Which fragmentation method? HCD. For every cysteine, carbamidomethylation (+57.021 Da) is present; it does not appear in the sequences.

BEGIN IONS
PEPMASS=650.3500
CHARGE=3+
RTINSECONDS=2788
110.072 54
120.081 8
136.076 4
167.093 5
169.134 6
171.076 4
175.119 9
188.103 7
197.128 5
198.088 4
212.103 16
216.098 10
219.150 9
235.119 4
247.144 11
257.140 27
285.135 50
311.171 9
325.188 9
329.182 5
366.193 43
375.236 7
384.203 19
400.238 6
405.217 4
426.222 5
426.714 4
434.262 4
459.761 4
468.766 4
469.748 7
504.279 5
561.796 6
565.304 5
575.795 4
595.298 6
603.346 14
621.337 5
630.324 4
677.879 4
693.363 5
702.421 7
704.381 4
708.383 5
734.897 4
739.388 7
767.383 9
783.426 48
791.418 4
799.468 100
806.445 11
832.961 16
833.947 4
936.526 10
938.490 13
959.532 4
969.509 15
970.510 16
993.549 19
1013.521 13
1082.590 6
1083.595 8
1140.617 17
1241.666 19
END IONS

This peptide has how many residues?
A total of 17 residues.

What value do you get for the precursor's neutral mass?
The value is 1948.028 Da, the product of (m/z − 1.00728) and 3.

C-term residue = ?
It is arginine (R).

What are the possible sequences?
HFVPNITFGHPVVESLR
Assignment confidence: secure, 99%

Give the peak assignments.
y1	175.119
y3	375.236
y4	504.279
y5	603.346
y6	702.421
y7	799.468
y7++	400.238
y8	936.526
y8++	468.766
y9	993.549
y10	1140.617
y11	1241.666
y11++	621.337
y12++	677.879
y13++	734.897
y14++	783.426
y15++	832.961
b2	285.135
b3	384.203
b5	595.298
b6	708.383
b7++	405.217
b9	1013.521
b10++	575.795
y8-H2O++	459.761
b3-H2O	366.193
b7-H2O	791.418
b8-H2O	938.490
b8-H2O++	469.748
a2	257.140
int. VP-CO	169.134
int. VP	197.128
int. PN	212.103
int. FV-CO	219.150
int. HP	235.119
int. FV	247.144
int. VPN	311.171
int. PNI	325.188
int. NIT	329.182
int. PNITFG	630.324
H immonium	110.072
F immonium	120.081

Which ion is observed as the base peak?
You are looking at y7 at m/z 799.468, which corresponds to the last 7 residues (PVVESLR), charge 1+.

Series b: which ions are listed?
b2, b3, b5, b6, b7, b9 and b10.